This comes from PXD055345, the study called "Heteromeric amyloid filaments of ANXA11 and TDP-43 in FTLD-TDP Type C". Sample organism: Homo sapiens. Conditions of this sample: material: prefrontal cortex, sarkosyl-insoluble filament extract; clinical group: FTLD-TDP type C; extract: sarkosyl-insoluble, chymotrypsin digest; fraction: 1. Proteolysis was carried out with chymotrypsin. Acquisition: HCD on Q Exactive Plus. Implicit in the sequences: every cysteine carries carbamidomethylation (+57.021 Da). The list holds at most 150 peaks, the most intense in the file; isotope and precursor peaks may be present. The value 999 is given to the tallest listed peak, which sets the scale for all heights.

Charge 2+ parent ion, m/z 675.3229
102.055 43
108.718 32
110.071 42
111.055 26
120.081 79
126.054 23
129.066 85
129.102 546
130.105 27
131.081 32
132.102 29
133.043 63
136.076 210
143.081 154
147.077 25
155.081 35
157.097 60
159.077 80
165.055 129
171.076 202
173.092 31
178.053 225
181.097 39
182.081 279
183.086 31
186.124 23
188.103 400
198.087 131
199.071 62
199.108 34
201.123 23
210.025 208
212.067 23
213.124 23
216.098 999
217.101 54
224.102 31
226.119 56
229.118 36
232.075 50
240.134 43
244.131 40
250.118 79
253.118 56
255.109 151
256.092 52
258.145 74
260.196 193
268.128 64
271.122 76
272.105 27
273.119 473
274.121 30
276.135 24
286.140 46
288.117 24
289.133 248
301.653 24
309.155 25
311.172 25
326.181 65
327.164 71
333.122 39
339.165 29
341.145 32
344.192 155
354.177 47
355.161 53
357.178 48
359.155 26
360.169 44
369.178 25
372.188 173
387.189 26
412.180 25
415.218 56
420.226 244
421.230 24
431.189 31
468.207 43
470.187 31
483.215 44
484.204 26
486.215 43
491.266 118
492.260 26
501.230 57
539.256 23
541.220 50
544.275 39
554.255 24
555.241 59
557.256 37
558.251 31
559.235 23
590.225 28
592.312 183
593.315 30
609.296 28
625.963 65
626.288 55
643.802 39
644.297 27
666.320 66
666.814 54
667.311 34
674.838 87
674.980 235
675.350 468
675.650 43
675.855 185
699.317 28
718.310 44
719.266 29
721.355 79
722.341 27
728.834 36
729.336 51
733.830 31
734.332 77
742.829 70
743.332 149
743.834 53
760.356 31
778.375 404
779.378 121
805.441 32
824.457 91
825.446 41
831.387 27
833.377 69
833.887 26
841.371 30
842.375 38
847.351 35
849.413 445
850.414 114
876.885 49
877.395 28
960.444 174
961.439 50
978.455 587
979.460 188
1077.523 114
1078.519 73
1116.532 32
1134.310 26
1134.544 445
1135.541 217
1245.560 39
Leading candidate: NTGVEAGETACKL
Posterior probability: 0.99
Modified residues: only the fixed ones; Formula: C54H92N16O22S; Calculated mass: 1348.6293 Da; Error: +1.5 ppm; Share of listed intensity explained: 62%; Source protein: Ornithine aminotransferase, mitochondrial (OAT, P04181); Location: 140-152; Protein's organism: Homo sapiens; Neutral mass: 1348.631 Da; Order taken from the database: N1-T2
Fragment annotation: 102.06 immonium E, 129.07 int. AG, 129.10 int. GV-CO, 130.11 int. GV-CO isotope, 131.08 int. TG-CO, 132.10 y1, 133.04 immonium C(cam), 155.08 int. TA-H2O, 157.10 int. GV, 159.08 int. TG, 173.09 int. TA, 188.10 a2, 198.09 b2-H2O, 199.07 b2-NH3, 201.12 int. VE-CO, 216.10 b2, 217.10 b2 isotope, 229.12 int. VE, 232.08 int. AC, 240.13 int. TGV-H2O, 255.11 b3-H2O, 256.09 b3-NH3, 258.15 int. TGV, 260.20 y2, 268.13 int. GVE-H2O, 273.12 b3, 274.12 b3 isotope, 286.14 int. GVE, 288.12 int. GET, 289.13 int. CK, 333.12 int. TAC, 344.19 a4, 354.18 b4-H2O, 355.16 b4-NH3, 357.18 int. GVEA, 359.16 int. AGET, 360.17 int. ACK, 372.19 b4, 387.19 int. TGVE, 420.23 y3, 421.23 y3 isotope, 483.22 b5-H2O, 484.20 b5-NH3, 491.27 y4, 501.23 b5, 554.26 b6-H2O, 555.24 b6-NH3, 592.31 y5, 593.32 y5 isotope, 609.30 y12-H2O 2+, 666.32 precursor-H2O 2+, 721.36 y6, 778.38 y7, 779.38 y7 isotope, 841.37 b9-H2O, 849.41 y8, 850.41 y8 isotope, 960.44 y9-H2O, 961.44 y9-H2O isotope, 978.46 y9, 979.46 y9 isotope, 1077.52 y10, 1078.52 y10 isotope, 1116.53 y11-H2O, 1134.54 y11, 1135.54 y11 isotope